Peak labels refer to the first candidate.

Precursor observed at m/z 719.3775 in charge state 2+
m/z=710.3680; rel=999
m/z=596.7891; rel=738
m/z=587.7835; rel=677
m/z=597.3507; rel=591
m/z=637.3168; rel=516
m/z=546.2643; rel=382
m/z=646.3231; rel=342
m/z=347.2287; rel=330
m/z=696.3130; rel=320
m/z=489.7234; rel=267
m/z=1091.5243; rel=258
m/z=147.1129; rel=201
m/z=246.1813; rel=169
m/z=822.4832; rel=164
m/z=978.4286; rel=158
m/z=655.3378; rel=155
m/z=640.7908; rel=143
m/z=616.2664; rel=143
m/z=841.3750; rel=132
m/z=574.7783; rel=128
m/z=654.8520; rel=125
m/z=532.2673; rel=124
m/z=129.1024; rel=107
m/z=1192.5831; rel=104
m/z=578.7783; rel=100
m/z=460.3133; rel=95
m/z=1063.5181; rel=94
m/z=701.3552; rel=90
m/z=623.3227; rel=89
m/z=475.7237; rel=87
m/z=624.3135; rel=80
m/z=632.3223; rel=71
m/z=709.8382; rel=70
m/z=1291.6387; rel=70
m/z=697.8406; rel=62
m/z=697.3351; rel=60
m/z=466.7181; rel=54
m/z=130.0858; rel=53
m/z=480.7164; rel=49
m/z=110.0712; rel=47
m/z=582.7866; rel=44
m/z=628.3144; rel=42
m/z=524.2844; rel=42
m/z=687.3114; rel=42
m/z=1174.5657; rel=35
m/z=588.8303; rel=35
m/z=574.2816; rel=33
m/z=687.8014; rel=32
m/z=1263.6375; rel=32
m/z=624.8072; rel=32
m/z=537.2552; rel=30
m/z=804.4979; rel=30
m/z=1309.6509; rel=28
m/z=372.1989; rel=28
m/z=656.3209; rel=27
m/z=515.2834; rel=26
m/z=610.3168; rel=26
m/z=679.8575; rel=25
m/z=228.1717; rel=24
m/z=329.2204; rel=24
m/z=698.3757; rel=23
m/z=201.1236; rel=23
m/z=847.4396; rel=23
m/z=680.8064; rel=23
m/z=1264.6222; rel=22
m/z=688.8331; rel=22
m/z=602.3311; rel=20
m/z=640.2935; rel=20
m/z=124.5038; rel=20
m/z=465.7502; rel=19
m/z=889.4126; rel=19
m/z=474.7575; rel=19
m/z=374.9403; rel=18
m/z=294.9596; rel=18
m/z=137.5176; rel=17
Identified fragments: 710.3680 p-18^2; 596.7891 b11^2; 587.7835 b11-18^2; 637.3168 b12-18^2; 546.2643 b10^2; 646.3231 b12^2; 347.2287 y3; 489.7234 b9^2; 1091.5243 b10; 147.1129 y1; 246.1813 y2; 822.4832 y8; 616.2664 b5; 841.3750 b8; 654.8520 y12^2; 129.1024 y1-18; 460.3133 y4; 1291.6387 b12; 130.0858 y1-17; 480.7164 b9-18^2; 110.0712 immonium H; 1174.5657 b11-18; 588.8303 y11-17^2; 1263.6375 a12; 537.2552 b10-18^2; 372.1989 internal SQR; 228.1717 y2-18; 329.2204 y3-18; 201.1236 internal TV
First choice: EDSQRPGAHLTVK
Posterior probability: 0.99
Competing matches: none
Modifications: none; Calculated mass: 1436.7372 Da; Error: +2.3 ppm; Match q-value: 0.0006; Measured neutral mass: 1436.740 Da; Order not fixed by the main ion series: D2-R5, P6-A8

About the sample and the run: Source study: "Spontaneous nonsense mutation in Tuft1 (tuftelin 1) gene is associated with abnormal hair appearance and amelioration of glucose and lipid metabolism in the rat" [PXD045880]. Species: Rattus norvegicus. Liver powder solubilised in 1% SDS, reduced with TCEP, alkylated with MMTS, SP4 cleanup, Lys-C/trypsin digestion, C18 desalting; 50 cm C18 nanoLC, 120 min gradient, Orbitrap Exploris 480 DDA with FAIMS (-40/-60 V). Conditions of this sample: strain: BXH6 recombinant inbred; material: liver; genotype: wild type. The digestion used trypsin. Spectra were recorded on Orbitrap Exploris 480 using HCD fragmentation.